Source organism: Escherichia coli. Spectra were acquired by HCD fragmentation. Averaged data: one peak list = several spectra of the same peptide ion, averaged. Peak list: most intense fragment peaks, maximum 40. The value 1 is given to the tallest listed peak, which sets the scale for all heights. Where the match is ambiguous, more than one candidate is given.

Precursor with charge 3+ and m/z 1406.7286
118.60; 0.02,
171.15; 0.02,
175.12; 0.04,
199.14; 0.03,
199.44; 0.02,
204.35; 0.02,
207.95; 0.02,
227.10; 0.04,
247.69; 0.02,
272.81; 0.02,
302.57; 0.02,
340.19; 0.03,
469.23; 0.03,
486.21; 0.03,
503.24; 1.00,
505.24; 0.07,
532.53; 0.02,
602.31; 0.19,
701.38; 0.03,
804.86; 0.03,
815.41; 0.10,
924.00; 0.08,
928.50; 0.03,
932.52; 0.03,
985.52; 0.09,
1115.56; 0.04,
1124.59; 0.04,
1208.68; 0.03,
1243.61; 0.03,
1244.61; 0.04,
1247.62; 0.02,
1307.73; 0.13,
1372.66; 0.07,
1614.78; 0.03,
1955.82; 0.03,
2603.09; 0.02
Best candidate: VVELEKPHYIVPEIEAIATDMLIQ[Deamidated]LEEEGLNVVPC[Carbamidomethyl]AR [probable, 90%]
Molecular formula: C188H305N45O60S2
Calculated mass: 4217.1640 Da
Bond coverage: 15 of 36
Source protein: Formate-dependent phosphoribosylglycinamide formyltransferase (purT, P33221)
Organism: Escherichia coli
Ion assignments: 171.15 [a2]; 175.12 [y1]; 199.14 [b2]; 227.10 [internal PE]; 340.19 [internal PEI]; 469.23 [internal PEIE]; 486.21 [y4-NH3]; 503.24 [y4]; 602.31 [y5]; 701.38 [y6]; 815.41 [y7]; 924.00 [b16++]; 928.50 [y8]; 932.52 [b8]; 985.52 [y9]; 1208.68 [b10]; 1243.61 [y11]; 1307.73 [b11]; 1372.66 [y12]; 1614.78 [y14]